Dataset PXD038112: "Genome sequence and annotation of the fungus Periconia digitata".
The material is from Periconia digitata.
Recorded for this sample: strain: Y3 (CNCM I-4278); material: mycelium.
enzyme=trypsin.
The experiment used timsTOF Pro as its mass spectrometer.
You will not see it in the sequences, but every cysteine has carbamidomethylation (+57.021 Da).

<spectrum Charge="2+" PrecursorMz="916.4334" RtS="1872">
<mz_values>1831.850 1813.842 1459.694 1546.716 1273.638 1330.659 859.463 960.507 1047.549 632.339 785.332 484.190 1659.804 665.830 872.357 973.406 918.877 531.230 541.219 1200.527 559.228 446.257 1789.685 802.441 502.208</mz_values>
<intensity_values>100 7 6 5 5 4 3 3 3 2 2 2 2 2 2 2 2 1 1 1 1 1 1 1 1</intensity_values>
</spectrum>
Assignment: GDISEGPESTGGIWEAVK
Est. probability: 99%
Formula: C79H122N20O30
Theoretical neutral mass: 1830.8636 Da
Precursor error: -6.2 ppm
Matched intensity: 92%
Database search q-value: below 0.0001
Source protein: Superoxide dismutase 1 copper chaperone (PDIGIT_LOCUS13519, A0A9W4UP56)
Protein positions: 130-147
Organism: Periconia digitata
Order not fixed by the main ion series: G1-D2, P7-E8, G12-I13, E15-K18
Fragment ions: y4 = 446.257; b5 = 502.208; b6-H2O = 541.219; b6 = 559.228; y5 = 632.339; y13 2+ = 665.830; b8 = 785.332; y7 = 802.441; y8 = 859.463; b9 = 872.357; y9 = 960.507; b10 = 973.406; y10 = 1047.549; b13 = 1200.527; y12 = 1273.638; y13 = 1330.659; y14 = 1459.694; y15 = 1546.716; y16 = 1659.804; precursor = 1831.850